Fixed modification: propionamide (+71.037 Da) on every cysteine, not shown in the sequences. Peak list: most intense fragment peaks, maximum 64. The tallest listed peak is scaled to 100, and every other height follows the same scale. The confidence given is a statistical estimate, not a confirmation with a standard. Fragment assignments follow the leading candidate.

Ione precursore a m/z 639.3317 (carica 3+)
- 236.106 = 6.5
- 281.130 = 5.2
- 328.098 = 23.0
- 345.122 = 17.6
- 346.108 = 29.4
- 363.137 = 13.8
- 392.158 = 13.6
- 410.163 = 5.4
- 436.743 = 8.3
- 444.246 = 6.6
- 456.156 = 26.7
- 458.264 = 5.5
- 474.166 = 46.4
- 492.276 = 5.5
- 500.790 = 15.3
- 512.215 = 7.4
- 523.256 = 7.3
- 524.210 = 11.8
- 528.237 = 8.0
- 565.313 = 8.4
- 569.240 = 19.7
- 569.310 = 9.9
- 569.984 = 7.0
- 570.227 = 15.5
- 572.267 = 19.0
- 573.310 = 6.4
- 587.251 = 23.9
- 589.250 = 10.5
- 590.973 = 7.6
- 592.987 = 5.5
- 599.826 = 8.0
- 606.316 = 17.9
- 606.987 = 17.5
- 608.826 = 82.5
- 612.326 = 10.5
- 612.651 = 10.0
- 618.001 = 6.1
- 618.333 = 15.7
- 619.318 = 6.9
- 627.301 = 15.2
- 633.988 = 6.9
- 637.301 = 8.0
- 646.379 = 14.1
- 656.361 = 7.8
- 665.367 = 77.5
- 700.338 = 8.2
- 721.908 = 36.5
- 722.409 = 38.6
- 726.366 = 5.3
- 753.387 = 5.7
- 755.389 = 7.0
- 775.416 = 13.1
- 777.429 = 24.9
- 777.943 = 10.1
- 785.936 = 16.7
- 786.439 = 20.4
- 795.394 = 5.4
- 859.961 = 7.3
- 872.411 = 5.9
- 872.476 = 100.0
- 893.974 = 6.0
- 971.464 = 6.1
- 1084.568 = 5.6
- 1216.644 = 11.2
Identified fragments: 646.379 y6+, 775.416 y7+ +E, 872.476 y8+ +P, 436.743 y8++, 500.790 y9++ +K, 565.313 y10++ +E, 1216.644 y11+ +S, 608.826 y11++, 665.367 y12++ +I, 721.908 y13++ +L, 785.936 y14++ +Q, 346.108 b3+ +[+27.9949]-EGM, 474.166 b4+ +Q, 587.251 b5+ +L, 700.338 b6+ +I, 492.276 y9-NH3++, 599.826 y11-H2O++, 656.361 y12-H2O++, 777.429 y14-NH3++, 328.098 b3-H2O+, 456.156 b4-H2O+, 569.240 b5-H2O+, 570.227 b5-NH3+, 458.264 internal ISEK, 627.301 internal PETEAV, 722.409 y13++ isotope, 786.439 y14++ isotope
Suggested sequence: [+27.9949]-EGMQLISEKPETEAVVK - weak
Precursor neutral mass: 1914.973 Da

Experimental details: The sample was obtained from Homo sapiens. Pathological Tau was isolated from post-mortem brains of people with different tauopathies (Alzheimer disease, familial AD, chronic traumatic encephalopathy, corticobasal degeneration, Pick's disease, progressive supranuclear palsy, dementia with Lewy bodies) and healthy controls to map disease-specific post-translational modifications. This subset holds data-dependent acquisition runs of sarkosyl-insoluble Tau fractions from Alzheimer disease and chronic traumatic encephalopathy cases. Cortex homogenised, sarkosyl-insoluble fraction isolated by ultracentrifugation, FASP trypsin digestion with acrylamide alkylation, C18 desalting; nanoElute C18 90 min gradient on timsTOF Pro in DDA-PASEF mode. The sample: material: cerebral cortex; clinical group: Alzheimer disease; extract: sarkosyl-insoluble fraction. enzyme=trypsin. The measurements were made on timsTOF Pro.